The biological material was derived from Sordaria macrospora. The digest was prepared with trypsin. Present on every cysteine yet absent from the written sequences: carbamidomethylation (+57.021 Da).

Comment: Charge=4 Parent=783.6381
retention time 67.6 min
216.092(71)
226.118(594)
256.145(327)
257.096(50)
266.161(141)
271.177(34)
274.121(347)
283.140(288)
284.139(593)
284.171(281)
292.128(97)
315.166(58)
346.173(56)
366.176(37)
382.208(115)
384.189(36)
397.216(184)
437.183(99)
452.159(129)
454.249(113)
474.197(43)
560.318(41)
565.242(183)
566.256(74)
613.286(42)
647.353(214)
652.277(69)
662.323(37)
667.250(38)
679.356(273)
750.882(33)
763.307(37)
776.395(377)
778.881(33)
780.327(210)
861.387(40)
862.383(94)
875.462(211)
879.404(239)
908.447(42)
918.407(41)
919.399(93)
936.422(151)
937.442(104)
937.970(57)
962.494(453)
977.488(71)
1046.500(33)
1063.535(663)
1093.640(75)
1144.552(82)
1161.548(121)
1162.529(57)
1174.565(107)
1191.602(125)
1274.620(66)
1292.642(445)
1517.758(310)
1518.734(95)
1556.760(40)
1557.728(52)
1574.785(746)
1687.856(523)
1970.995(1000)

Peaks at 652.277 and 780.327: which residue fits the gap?
The two peaks differ by 128.050; this matches glutamine (Q), residue mass 128.059.

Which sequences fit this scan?
* LCYQSQVGPQPWLGPQTQTSVESYIHK (99%)

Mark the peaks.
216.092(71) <?>
226.118(594) <PQ internal>
256.145(327) <PW-CO internal>
257.096(50) <?>
266.161(141) <y2-H2O>
271.177(34) <?>
274.121(347) <b2>
283.140(288) <GPQ internal>
284.139(593) <PW internal>
284.171(281) <y2>
292.128(97) <YQ internal>
315.166(58) <SQV internal>
346.173(56) <?>
366.176(37) <?>
382.208(115) <QVGP internal>
384.189(36) <GPQT internal>
397.216(184) <?>
437.183(99) <b3>
452.159(129) <CYQ internal>
454.249(113) <?>
474.197(43) <?>
560.318(41) <y4>
565.242(183) <b4>
566.256(74) <?>
613.286(42) <?>
647.353(214) <y5>
652.277(69) <b5>
662.323(37) <?>
667.250(38) <?>
679.356(273) <PQPWLG internal>
750.882(33) <y13-NH3++>
763.307(37) <b6-NH3>
776.395(377) <y6>
778.881(33) <y14-H2O++>
780.327(210) <b6>
861.387(40) <b7-H2O>
862.383(94) <b7-NH3>
875.462(211) <y7>
879.404(239) <b7>
908.447(42) <?>
918.407(41) <b8-H2O>
919.399(93) <b8-NH3>
936.422(151) <b8>
937.442(104) <?>
937.970(57) <?>
962.494(453) <y8>
977.488(71) <y17-NH3++>
1046.500(33) <y9-NH3>
1063.535(663) <y9>
1093.640(75) <?>
1144.552(82) <?>
1161.548(121) <b10>
1162.529(57) <?>
1174.565(107) <y10-NH3>
1191.602(125) <y10>
1274.620(66) <y11-H2O>
1292.642(445) <y11>
1517.758(310) <y13>
1518.734(95) <?>
1556.760(40) <y14-H2O>
1557.728(52) <b13>
1574.785(746) <y14>
1687.856(523) <y15>
1970.995(1000) <y17>

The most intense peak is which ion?
m/z 1970.995 = y17; the last 17 residues (PWLGPQTQTSVESYIHK), charge 1+.

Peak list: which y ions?
y2, y4, y5, y6, y7, y8, y9, y10, y11, y13, y14, y15 and y17.

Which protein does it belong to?
Ferrochelatase (SMACR_00926, A0A8S8ZUQ3), residues 296 to 322.